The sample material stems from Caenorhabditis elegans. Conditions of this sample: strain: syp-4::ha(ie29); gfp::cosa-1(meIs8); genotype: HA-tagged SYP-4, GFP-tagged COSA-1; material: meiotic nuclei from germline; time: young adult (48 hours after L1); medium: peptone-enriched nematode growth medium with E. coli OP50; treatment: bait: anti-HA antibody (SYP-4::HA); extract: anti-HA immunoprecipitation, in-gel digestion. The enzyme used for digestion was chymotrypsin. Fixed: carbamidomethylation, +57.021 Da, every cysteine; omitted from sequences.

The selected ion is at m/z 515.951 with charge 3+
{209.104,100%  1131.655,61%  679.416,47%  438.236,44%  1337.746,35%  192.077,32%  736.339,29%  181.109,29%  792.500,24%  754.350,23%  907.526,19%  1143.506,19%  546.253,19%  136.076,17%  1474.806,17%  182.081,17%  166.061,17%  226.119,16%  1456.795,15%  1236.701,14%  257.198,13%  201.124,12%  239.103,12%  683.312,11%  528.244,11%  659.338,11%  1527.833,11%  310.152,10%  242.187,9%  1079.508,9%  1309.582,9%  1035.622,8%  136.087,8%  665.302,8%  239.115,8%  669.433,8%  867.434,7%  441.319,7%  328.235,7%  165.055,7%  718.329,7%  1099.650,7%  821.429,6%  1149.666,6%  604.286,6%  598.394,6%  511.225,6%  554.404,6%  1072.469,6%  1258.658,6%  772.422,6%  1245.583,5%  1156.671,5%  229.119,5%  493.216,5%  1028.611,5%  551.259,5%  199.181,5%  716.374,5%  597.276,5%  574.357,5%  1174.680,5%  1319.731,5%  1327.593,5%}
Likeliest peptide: AHTSNKDIIKKAGY
Reliability: 99%
Other candidates: none
Formula: C68H112N20O21
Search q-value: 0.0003
Observed mass: 1544.831 Da
Peak identities:
{209.104,100% [b2]  1131.655,61% [y10-18]  679.416,47% [y6]  438.236,44% [y4]  1337.746,35% [y12]  192.077,32% [?]  736.339,29% [b7-18]  181.109,29% [a2]  792.500,24% [y7]  754.350,23% [b7]  907.526,19% [y8]  1143.506,19% [?]  546.253,19% [?]  136.076,17% [Y immonium]  1474.806,17% [y13]  182.081,17% [y1]  166.061,17% [?]  226.119,16% [?]  1456.795,15% [y13-18]  1236.701,14% [b11]  257.198,13% [int. KK]  201.124,12% [int. DI-28]  239.103,12% [y2]  683.312,11% [?]  528.244,11% [?]  659.338,11% [?]  1527.833,11% [?]  310.152,10% [b3]  242.187,9% [int. IK]  1079.508,9% [?]  1309.582,9% [?]  1035.622,8% [y9]  136.087,8% [?]  665.302,8% [?]  239.115,8% [int. HT]  669.433,8% [?]  867.434,7% [b8]  441.319,7% [int. IKKA]  328.235,7% [int. KKA]  165.055,7% [?]  718.329,7% [?]  1099.650,7% [?]  821.429,6% [?]  1149.666,6% [y10]  604.286,6% [?]  598.394,6% [?]  511.225,6% [b5]  554.404,6% [?]  1072.469,6% [?]  1258.658,6% [?]  772.422,6% [?]  1245.583,5% [?]  1156.671,5% [?]  229.119,5% [int. DI]  493.216,5% [b5-18]  1028.611,5% [?]  551.259,5% [?]  199.181,5% [?]  716.374,5% [?]  597.276,5% [?]  574.357,5% [?]  1174.680,5% [?]  1319.731,5% [y12-18]  1327.593,5% [?]}